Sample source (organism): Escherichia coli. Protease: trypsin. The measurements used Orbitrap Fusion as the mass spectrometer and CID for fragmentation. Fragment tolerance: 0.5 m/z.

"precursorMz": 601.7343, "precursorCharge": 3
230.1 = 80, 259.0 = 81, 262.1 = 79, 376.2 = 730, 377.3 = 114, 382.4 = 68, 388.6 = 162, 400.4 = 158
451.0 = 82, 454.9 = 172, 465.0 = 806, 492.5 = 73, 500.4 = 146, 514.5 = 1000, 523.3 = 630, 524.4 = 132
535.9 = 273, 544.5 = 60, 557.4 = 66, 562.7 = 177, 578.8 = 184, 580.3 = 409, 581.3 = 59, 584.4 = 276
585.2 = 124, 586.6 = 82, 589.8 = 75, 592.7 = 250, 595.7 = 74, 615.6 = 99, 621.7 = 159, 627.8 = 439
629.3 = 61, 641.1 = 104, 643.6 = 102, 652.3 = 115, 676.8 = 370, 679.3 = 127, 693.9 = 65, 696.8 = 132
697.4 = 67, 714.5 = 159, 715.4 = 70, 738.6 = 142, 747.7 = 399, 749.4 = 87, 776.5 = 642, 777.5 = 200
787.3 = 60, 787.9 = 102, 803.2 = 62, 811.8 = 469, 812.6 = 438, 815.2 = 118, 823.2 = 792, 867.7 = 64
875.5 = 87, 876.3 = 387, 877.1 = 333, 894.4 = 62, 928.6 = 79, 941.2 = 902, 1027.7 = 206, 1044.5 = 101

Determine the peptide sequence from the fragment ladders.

The neutral mass of the precursor (m/z 601.7343, 3+) is 1802.181 Da.

y series, C-terminal residue first, counted from water plus a proton (19.018):
y1 376.2: +357.2 = K(+229.16)
y2 523.3: +147.1 = F
y3 580.3: +57.0 = G
y4 679.3: +99.0 = V
y5 776.5: +97.2 = P
y6 875.5: +99.0 = V
Last y -> MH+ (whole peptide): 927.7 = an unread stretch

Start at 1.007 (a proton) and follow the b series from the N-terminus:
b? 928.6: +927.6 = an unread stretch
b? 1027.7: +99.1 = V

The steps fix [gap 927.6]VPVGFK(+229.16), where a mass stands for residues that they leave open.

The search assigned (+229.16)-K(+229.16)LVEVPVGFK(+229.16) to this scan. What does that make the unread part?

- (+229.16)-K(+229.16)LVE: calculated 927.616, observed 927.6
Total: 1802.164 Da calculated, 1802.181 Da from the precursor.

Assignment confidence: confident, 99%
Fragment annotation:
b5 2+	514.5
b4 2+	465.0
y1	376.2
y5	776.5
y2	523.3
y3	580.3
b5	1027.7
y5 iso1	777.5
y5 2+	388.6
b9 2+	714.5
b3 2+	400.4
y2 iso1	524.4
y4	679.3
y1 iso1	377.3
b8 2+	641.1
y6	875.5
y2 2+	262.1
b4	928.6
parent-H2O 3+	595.7
y3 iso1	581.3